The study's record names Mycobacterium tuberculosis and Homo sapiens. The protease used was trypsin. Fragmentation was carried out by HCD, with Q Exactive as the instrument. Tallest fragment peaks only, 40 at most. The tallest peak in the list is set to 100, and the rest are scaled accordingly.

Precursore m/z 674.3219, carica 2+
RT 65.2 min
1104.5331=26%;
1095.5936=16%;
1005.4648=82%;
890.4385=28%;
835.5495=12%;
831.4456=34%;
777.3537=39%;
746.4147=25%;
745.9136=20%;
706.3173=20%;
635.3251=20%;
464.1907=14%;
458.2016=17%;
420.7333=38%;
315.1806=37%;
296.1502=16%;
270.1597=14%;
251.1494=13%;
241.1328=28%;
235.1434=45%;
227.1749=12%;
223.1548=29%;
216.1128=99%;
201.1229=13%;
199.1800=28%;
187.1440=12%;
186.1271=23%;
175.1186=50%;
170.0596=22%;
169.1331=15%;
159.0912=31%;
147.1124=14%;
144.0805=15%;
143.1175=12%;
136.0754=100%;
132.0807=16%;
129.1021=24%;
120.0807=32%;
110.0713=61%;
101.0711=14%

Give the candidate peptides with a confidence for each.
#1 (+57.02)-WVDIALEC(+57.02)ER, 0.90

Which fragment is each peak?
175.1186 is y1, 464.1907 is y3, 706.3173 is y5, 777.3537 is y6, 890.4385 is y7, 1005.4648 is y8, 1104.5331 is y9, 458.2016 is b3, 216.1128 is a1, 315.1806 is a2, 159.0912 is imm. W

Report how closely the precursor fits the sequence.
The mass error is +0.3 ppm, as the calculated m/z is 674.3217.